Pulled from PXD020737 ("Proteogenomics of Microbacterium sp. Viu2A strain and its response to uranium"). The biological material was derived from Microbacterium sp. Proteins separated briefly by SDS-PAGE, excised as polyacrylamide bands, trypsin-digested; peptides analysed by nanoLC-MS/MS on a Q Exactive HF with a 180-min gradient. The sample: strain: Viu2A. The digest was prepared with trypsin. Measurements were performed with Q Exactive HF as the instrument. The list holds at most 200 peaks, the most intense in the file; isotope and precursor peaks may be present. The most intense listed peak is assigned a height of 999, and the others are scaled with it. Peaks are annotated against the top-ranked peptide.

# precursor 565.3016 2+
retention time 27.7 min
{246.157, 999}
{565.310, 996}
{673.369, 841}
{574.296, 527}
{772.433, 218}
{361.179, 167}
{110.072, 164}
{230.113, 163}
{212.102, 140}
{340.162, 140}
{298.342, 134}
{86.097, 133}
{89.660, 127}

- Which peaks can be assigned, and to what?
  246.157 is y2, 361.179 is y3, 574.296 is y6, 673.369 is y7, 772.433 is y8, 230.113 is b3, 212.102 is b3-H2O, 340.162 is b4-H2O

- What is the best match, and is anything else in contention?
  AGTQVVGGVN[+0.9840]AR - 99%

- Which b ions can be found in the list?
  b3.

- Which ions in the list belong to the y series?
  y2, y3, y6, y7 and y8.

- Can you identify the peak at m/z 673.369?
  The signal at m/z 673.369 is annotated y7: the last 7 residues (VGGVNAR), charge 1+.